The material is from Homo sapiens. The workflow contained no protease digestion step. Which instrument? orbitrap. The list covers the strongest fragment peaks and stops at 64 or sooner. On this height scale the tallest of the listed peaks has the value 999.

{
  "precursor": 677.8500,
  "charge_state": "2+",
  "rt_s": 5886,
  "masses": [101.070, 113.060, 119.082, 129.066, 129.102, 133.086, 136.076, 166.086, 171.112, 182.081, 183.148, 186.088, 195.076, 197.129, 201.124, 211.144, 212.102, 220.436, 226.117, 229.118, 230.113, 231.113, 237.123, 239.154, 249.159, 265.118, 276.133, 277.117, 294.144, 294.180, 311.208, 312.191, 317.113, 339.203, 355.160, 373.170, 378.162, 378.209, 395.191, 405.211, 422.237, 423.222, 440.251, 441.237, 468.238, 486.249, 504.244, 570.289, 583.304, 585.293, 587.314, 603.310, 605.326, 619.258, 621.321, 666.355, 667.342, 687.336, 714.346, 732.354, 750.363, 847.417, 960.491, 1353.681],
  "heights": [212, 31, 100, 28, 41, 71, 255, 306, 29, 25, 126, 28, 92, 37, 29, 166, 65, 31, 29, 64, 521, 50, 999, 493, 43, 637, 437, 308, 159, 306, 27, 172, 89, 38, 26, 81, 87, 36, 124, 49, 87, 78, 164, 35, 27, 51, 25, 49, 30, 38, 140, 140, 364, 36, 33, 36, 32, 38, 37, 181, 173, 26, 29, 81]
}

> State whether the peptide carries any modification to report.
No modification to report.

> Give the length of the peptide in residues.
A total of 12 residues.

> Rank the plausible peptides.
TYIGSVEPLTQF (99%)

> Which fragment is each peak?
  101.070 imm Q
  136.076 imm Y
  166.086 y1
  171.112 internal IG
  183.148 internal PL-CO
  201.124 internal VE-CO
  211.144 internal PL
  212.102 internal TQ-H2O
  229.118 internal VE
  230.113 internal TQ
  237.123 a2
  265.118 b2
  276.133 y2-H2O
  277.117 y2-NH3
  294.144 y2
  294.180 internal PLT-H2O
  312.191 internal PLT
  373.170 internal GSVE
  378.162 y3-NH3
  395.191 y3
  440.251 internal PLTQ
  504.244 b5-H2O
  587.314 y5-H2O
  603.310 b6-H2O
  605.326 y5
  621.321 b6
  732.354 b7-H2O
  750.363 b7
  847.417 b8
  960.491 b9

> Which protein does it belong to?
DNA topoisomerase 2-beta (TOP2B, Q02880), residues 70 to 81.

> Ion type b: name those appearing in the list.
b2, b6, b7, b8 and b9.

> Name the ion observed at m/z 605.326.
m/z 605.326 is identified as y5, representing the last 5 residues (PLTQF), charge 1+.